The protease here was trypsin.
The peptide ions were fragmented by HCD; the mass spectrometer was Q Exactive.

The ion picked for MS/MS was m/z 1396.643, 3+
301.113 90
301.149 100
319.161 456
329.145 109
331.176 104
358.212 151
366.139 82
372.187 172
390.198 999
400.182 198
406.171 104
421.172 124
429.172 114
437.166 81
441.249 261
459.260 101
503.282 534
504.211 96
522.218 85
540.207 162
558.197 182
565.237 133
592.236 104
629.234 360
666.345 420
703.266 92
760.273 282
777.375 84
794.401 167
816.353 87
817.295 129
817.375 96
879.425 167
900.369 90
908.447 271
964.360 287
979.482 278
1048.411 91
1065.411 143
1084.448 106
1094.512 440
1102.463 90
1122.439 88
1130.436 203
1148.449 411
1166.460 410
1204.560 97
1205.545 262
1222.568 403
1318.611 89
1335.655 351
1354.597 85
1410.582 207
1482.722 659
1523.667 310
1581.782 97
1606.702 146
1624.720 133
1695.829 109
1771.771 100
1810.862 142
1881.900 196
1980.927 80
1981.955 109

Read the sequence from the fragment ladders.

The precursor at m/z 1396.643 with charge 3+ has a neutral mass of 4186.907 Da.

Take water plus a proton (19.018) as the start and read the y series from the C-terminus:
y(n) 319.161: +300.143 = an unassigned stretch
y(n) 390.198: +71.037 = A
y(n) 503.282: +113.084 = L/I
y(n) 666.345: +163.063 = Y
y(n) 794.401: +128.056 = Q
y(n) 908.447: +114.046 = N
y(n) 979.482: +71.035 = A
y(n) 1094.512: +115.030 = D
y(n) 1222.568: +128.056 = Q
y(n) 1335.655: +113.087 = L/I
y(n) 1482.722: +147.067 = F
y(n) 1581.782: +99.060 = V
y(n) 1695.829: +114.047 = N
y(n) 1810.862: +115.033 = D
y(n) 1881.900: +71.038 = A
The whole peptide (MH+) lies 2306.01 above the last y ion, matching an unassigned stretch

We read the b series from the N-terminus, starting from a proton (1.007):
b(n) 558.197: +557.190 = an unassigned stretch
b(n) 629.234: +71.037 = A
b(n) 760.273: +131.039 = M
b(n) 817.295: +57.022 = G
b(n) 964.360: +147.065 = F
b(n) 1065.411: +101.051 = T
b(n) 1166.460: +101.049 = T
b(n) 1410.582: +244.122 = a gap, perhaps F + P, or L/I + M
b(n) 1523.667: +113.085 = L/I
b(n) 1624.720: +101.053 = T
b(n) 1771.771: +147.051 = F

Given the precursor mass, the b ion at 1771.771 and the y ion at 1881.900 break bonds that are 535.25 apart: an unassigned stretch

Sequence with mass gaps: {557.190}AMGFTT{244.122}LTF{535.25}ADNVFLQDANQYLA{300.143}. Mass does not tell L from I, so L stands for either.

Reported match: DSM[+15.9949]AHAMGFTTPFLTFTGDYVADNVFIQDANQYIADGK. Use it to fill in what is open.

The gap of 557.190 is DSM[+15.9949]AH, calculated 557.190.
The gap of 244.122 is PF, calculated 244.121.
The gap of 535.25 is TGDYV, calculated 535.228.
The gap of 300.143 is DGK, calculated 300.143.
Calculated mass 4186.893 Da; observed 4186.907 Da.

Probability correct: 0.99
Ions assigned: 319.161 y3, 390.198 y4, 503.282 y5, 666.345 y6, 794.401 y7, 908.447 y8, 979.482 y9, 1094.512 y10, 1222.568 y11, 1335.655 y12, 1482.722 y13, 1581.782 y14, 1695.829 y15, 1810.862 y16, 1881.900 y17, 558.197 b5, 629.234 b6, 760.273 b7, 817.295 b8, 964.360 b9, 1065.411 b10, 1166.460 b11, 1410.582 b13, 1523.667 b14, 1624.720 b15, 1771.771 b16, 301.149 y3-H2O, 372.187 y4-H2O, 777.375 y7-NH3, 1204.560 y11-H2O, 1205.545 y11-NH3, 565.237 b6-CH4SO, 900.369 b9-CH4SO, 1102.463 b11-CH4SO, 1148.449 b11-H2O, 1606.702 b15-H2O, 301.113 ADN internal, 329.145 DNV internal, 358.212 PFL internal, 400.182 VADN internal, 406.171 NQY internal, 421.172 FTGD internal, 429.172 QDAN internal, 437.166 TGDY internal, 459.260 TPFL internal